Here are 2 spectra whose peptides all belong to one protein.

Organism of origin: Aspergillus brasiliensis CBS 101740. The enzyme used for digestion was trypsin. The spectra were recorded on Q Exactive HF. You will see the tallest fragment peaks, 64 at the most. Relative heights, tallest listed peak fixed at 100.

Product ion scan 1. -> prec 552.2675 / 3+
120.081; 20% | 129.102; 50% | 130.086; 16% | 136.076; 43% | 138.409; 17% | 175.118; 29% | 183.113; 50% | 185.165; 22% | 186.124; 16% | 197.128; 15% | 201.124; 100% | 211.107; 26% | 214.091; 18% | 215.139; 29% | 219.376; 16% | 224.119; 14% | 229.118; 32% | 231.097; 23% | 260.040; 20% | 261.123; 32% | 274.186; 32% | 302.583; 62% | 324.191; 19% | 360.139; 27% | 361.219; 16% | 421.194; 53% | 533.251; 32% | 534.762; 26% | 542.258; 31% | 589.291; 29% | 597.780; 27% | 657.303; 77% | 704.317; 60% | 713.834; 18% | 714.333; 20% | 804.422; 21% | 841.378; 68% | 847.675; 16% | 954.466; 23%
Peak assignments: 175.118 y1; 274.186 y2; 589.291 y5; 704.317 y6; 841.378 y7; 421.194 y7(2+); 954.466 y8; 542.258 y9(2+); 657.303 y11(2+); 713.834 y12(2+); 229.118 b2; 533.251 y9-H2O(2+); 597.780 y10-H2O(2+); 211.107 b2-H2O; 324.191 b3-H2O; 201.124 a2; 197.128 internal-IT-H2O; 215.139 internal-IT; 231.097 internal-TE; 360.139 internal-TEE; 714.333 y12(2+) isotope
Rank 1: EVITEEIHDEGEVR
Posterior probability: 99%

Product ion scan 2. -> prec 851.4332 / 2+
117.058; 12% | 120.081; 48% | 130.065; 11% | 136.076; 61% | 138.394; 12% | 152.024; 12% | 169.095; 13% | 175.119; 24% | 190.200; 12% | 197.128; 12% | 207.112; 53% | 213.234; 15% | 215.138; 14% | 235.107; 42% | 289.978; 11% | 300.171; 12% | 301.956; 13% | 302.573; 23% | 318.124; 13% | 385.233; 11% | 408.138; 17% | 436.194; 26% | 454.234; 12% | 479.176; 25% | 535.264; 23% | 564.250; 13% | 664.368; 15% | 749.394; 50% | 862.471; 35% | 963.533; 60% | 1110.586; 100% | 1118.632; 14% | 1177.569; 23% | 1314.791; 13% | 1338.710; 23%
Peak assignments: 175.119 y1; 436.194 y3; 535.264 y4; 749.394 y6; 862.471 y7; 963.533 y8; 1110.586 y9; 1338.710 y11; 235.107 b2; 479.176 b4; 318.124 y2-NH3; 207.112 a2; 197.128 internal-TI-H2O; 215.138 internal-TI; 408.138 internal-YED; 120.081 F immonium; 136.076 Y immonium
Rank 1: AYEDIFTITLVTC(+57.02)R
Posterior probability: 99%

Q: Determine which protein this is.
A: Uncharacterized protein (ASPBRDRAFT_341015, A0A1L9U753).